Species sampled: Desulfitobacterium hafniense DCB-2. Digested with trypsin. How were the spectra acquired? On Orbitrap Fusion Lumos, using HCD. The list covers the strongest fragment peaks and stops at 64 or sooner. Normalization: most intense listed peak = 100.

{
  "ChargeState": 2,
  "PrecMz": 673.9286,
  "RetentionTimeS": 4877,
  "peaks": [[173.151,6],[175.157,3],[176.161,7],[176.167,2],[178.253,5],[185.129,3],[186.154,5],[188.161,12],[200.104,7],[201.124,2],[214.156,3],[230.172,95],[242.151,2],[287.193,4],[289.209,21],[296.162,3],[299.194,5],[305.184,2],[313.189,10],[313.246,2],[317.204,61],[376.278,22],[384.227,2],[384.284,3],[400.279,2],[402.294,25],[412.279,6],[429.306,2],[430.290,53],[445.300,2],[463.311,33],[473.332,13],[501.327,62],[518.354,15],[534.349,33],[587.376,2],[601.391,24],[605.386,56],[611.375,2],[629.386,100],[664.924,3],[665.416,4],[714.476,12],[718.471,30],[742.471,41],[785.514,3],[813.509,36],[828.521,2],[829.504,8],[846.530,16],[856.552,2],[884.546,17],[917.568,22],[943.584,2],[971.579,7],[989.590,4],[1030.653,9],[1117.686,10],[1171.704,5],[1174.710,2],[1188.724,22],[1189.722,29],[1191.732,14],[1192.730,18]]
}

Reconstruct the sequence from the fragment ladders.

Precursor (2+) at m/z 673.9286: neutral mass 1345.843 Da.

In the y series, reading runs from the C-terminus and begins at water plus a proton (19.018):
y1 376.278: +357.260 = K(+229.16)
y2 463.311: +87.033 = S
y3 534.349: +71.038 = A
y4 605.386: +71.037 = A
y5 718.471: +113.085 = L/I
y6 846.530: +128.059 = Q
y7 917.568: +71.038 = A
y8 1030.653: +113.085 = L/I
From the end of the y ladder to the whole peptide (MH+): 316.20 = S with the terminal +229.16

b series, reading in from the N-terminus, initial value a proton (1.007):
b1 317.204: +316.197 = S with the terminal +229.16
b2 430.290: +113.086 = L/I
b3 501.327: +71.037 = A
b4 629.386: +128.059 = Q
b5 742.471: +113.085 = L/I
b6 813.509: +71.038 = A
b7 884.546: +71.037 = A
b8 971.579: +87.033 = S
From the end of the b ladder to the whole peptide (MH+, less water): 357.26 = K(+229.16)

The sequence assigned to this spectrum is [TMT6plex]-SLAQIAASK[TMT6plex], and its computed mass is 1345.833 Da. Telling L from I takes more than these masses.

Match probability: 99%
Ions assigned: 629.386 [b4] | 230.172 [intact tag] | 501.327 [b3] | 317.204 [b1] | 605.386 [y4] | 430.290 [b2] | 742.471 [b5] | 813.509 [b6] | 534.349 [y3] | 463.311 [y2] | 718.471 [y5] | 402.294 [a2] | 601.391 [a4] | 376.278 [y1] | 917.568 [y7] | 289.209 [a1] | 884.546 [b7] | 846.530 [y6] | 473.332 [a3] | 714.476 [a5] | 313.189 [int(LAQ)] | 1030.653 [y8] | 829.504 [y6-NH3] | 200.104 [int(AQ)] | 971.579 [b8] | 412.279 [b2-H2O] | 665.416 [prec-NH3²⁺] | 664.924 [prec-H2O²⁺] | 785.514 [a6] | 185.129 [int(LA)] | 214.156 [int(QI-CO)] | 384.227 [int(AQIA)] | 587.376 [y4-H2O] | 828.521 [y6-H2O] | 943.584 [a8] | 856.552 [a7] | 242.151 [int(QI)] | 611.375 [b4-H2O] | 445.300 [y2-H2O]